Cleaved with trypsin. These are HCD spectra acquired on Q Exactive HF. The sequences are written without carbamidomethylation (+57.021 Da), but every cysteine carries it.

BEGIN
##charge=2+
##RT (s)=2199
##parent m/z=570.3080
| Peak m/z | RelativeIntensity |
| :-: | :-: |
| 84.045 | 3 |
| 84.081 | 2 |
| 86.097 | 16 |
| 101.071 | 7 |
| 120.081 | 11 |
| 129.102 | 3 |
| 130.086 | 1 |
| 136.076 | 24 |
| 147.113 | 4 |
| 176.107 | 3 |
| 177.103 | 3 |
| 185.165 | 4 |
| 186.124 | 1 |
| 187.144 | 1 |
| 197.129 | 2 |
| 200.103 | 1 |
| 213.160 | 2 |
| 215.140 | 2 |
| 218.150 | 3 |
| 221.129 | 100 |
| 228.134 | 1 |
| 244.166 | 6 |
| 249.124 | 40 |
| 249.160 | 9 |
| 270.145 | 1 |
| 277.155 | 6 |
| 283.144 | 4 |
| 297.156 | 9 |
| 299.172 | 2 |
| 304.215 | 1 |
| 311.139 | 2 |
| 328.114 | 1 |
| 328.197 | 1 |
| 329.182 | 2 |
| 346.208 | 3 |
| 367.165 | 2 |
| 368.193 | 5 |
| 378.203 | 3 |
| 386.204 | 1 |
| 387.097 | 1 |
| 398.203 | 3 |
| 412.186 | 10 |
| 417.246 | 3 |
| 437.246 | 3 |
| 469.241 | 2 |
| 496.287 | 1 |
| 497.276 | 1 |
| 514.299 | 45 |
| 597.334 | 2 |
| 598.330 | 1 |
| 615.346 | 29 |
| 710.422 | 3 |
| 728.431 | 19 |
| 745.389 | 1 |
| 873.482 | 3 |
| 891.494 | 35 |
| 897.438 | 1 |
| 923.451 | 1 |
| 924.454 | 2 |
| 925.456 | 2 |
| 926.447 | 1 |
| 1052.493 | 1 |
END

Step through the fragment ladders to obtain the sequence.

With a charge of 2+, the precursor at m/z 570.3080 amounts to 1138.601 Da as a neutral molecule.

y ladder, read from the C-terminal end, beginning with water plus a proton (19.018):
y1 147.113: +128.095 = K
y2 218.150: +71.037 = A
y3 346.208: +128.058 = Q
y4 417.246: +71.038 = A
y5 514.299: +97.053 = P
y6 615.346: +101.047 = T
y7 728.431: +113.085 = L/I
y8 891.494: +163.063 = Y
From the final y ion to the full peptide (MH+): 248.11 = a gap (could be F + T, in either order)

b series read N-terminus first; origin at a proton (1.007):
b2 249.124: +248.117 = a gap (could be F + T, in either order)
b3 412.186: +163.062 = Y

From these steps alone: [248.117 Da]YLTPAQAK. Mass does not tell L from I, so L stands for either.

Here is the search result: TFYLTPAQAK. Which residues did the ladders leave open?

TF accounts for the 248.117 gap (calc. 248.116).
Total: 1138.602 Da calculated, 1138.601 Da from the precursor.

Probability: 0.99
Fragment assignments:
- 147.113: y(1)
- 218.150: y(2)
- 346.208: y(3)
- 417.246: y(4)
- 514.299: y(5)
- 615.346: y(6)
- 728.431: y(7)
- 891.494: y(8)
- 249.124: b(2)
- 412.186: b(3)
- 129.102: y(1)-H2O
- 130.086: y(1)-NH3
- 328.197: y(3)-H2O
- 329.182: y(3)-NH3
- 497.276: y(5)-NH3
- 597.334: y(6)-H2O
- 299.172: y(6)-H2O^2
- 710.422: y(7)-H2O
- 873.482: y(8)-H2O
- 437.246: y(8)-H2O^2
- 221.129: a(2)
- 187.144: internal LT-CO
- 197.129: internal LT-H2O
- 200.103: internal AQ
- 215.140: internal LT
- 249.160: internal YL-CO
- 270.145: internal TPA
- 277.155: internal YL
- 283.144: internal FY-CO
- 297.156: internal PAQ
- 311.139: internal FY
- 368.193: internal PAQA
- 378.203: internal YLT
- 398.203: internal TPAQ
- 84.045: imm Q-NH3
- 84.081: imm K-NH3
- 86.097: imm L/I
- 101.071: imm Q
- 120.081: imm F
- 136.076: imm Y